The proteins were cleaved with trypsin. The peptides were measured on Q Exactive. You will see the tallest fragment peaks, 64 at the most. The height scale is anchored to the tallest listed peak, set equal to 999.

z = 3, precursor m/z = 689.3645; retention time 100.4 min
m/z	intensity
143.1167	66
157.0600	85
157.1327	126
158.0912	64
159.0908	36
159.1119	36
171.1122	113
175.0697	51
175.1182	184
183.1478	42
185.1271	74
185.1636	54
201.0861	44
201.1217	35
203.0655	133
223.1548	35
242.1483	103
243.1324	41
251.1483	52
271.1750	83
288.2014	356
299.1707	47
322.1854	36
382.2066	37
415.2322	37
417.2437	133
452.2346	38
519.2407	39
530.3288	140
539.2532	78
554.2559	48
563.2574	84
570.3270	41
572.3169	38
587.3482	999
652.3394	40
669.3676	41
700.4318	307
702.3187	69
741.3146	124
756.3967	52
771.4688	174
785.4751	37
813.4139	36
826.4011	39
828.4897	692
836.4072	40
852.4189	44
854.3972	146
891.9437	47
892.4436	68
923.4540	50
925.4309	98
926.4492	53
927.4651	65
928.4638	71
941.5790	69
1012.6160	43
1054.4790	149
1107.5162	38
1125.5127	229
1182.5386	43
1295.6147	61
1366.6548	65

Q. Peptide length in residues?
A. 20 residues.

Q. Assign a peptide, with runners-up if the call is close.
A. SDSNSLHIAEALGALGIELR (near certain, 99%)

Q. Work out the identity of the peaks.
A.
- 143.1167: internal LG-CO
- 157.1327: internal IA-CO
- 158.0912: y1-NH3
- 171.1122: internal LG
- 175.0697: a2
- 175.1182: y1
- 185.1271: internal IA
- 201.0861: internal AE
- 201.1217: internal SL
- 203.0655: b2
- 223.1548: internal LH-CO
- 242.1483: internal ALG
- 243.1324: internal IE
- 251.1483: internal LH
- 271.1750: y2-NH3
- 288.2014: y2
- 299.1707: internal GALG
- 322.1854: internal HIA
- 417.2437: y3
- 530.3288: y4
- 554.2559: b11-H2O^2+
- 563.2574: b11^2+
- 570.3270: y5-NH3
- 587.3482: y5
- 700.4318: y6
- 741.3146: b7
- 771.4688: y7
- 826.4011: a8
- 828.4897: y8
- 854.3972: b8
- 925.4309: b9
- 941.5790: y9
- 1012.6160: y10
- 1054.4790: b10
- 1125.5127: b11
- 1295.6147: b13
- 1366.6548: b14

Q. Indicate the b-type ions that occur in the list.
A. b2, b7, b8, b9, b10, b11, b13 and b14.

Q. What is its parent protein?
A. CinA-like protein (cinA, A0A0K2GDC1), residues 28 to 47.

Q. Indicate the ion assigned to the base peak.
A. The annotation at m/z 587.3482 is y5, which stands for the last 5 residues (GIELR), charge 1+.